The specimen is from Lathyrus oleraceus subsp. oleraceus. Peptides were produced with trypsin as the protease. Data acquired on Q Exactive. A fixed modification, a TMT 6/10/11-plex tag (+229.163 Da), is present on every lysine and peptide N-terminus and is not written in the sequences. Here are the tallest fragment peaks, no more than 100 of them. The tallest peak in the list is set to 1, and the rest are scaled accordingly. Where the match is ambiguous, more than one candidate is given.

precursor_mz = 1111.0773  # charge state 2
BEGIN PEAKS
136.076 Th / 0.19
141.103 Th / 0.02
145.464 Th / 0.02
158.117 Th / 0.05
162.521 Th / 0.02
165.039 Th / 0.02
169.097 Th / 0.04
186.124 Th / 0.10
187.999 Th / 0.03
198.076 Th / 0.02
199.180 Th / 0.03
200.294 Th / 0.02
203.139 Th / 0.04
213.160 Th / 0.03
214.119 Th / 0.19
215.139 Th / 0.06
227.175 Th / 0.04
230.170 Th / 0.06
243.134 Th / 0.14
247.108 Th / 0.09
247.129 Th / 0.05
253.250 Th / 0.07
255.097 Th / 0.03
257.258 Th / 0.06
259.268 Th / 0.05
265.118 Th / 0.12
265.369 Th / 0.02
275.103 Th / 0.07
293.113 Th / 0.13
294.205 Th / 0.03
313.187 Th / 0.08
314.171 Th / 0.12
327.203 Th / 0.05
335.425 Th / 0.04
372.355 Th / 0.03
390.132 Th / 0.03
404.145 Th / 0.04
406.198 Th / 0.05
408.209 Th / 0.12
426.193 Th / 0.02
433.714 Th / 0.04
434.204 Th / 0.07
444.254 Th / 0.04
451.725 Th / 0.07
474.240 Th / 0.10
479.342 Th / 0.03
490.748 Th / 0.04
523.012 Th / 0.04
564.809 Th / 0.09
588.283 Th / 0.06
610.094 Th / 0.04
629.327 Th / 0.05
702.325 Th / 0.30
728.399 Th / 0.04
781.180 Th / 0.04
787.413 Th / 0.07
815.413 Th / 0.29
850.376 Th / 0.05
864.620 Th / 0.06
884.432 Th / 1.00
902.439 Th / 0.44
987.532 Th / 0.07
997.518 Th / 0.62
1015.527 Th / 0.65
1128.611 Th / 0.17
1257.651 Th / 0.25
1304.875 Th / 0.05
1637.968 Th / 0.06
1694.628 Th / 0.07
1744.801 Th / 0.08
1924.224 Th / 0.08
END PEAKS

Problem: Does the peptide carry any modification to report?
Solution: No, none to report.

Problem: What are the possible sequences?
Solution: EDNNLSLIEYELVNVVE [near certain]

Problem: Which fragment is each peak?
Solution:
y2 247.129
b2 474.240
b3 588.283
b4 702.325
b5 815.413
b6 902.439
b7 1015.527
b8 1128.611
b9 1257.651
b6-18 884.432
b7-18 997.518
a5 787.413
a7 987.532
internal-VN-28 186.124
internal-LI-28 199.180
internal-LV 213.160
internal-VN 214.119
internal-IE-28 215.139
internal-LI 227.175
internal-IE 243.134
internal-EY-28 265.118
internal-EY-18 275.103
internal-EY 293.113
internal-VNV 313.187
internal-LVN 327.203
internal-IEY 406.198
imm(Y) 136.076
intact tag 230.170

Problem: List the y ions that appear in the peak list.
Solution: y2.